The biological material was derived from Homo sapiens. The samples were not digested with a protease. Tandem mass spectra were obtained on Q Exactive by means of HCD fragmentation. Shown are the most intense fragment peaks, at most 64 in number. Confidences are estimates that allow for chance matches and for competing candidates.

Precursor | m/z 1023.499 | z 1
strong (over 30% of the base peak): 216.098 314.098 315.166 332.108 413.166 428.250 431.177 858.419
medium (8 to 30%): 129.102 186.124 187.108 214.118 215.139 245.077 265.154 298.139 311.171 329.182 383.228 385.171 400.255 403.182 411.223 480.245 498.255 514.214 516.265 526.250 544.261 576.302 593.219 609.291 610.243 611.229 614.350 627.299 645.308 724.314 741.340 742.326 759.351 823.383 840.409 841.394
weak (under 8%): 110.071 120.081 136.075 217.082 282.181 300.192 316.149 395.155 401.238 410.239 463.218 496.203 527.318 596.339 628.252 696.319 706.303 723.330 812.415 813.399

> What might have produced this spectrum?
DESVLTNVF - confident, 99%

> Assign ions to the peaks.
b4-H2O (413.17), b8 (858.42), b4 (431.18), b3 (332.11), VLTN internal (428.25), TN internal (216.10), TNV internal (315.17), b6-H2O (627.30), b5 (544.26), b2 (245.08), b7-H2O (741.34), LTN internal (329.18), b6 (645.31), b5-H2O (526.25), NV internal (214.12), b8-H2O (840.41), NV-CO internal (186.12), y2 (265.15), b8-NH3 (841.39), y4 (480.25), LTN-H2O internal (311.17), LT internal (215.14), b7-NH3 (742.33), b7 (759.35), y5-NH3 (576.30), a5 (516.27), a4 (403.18), ESV-H2O internal (298.14), SV internal (187.11), SVL internal (300.19), a2 (217.08), immonium F (120.08), SVL-H2O internal (282.18), SVLT internal (401.24), ESV internal (316.15), y4-NH3 (463.22)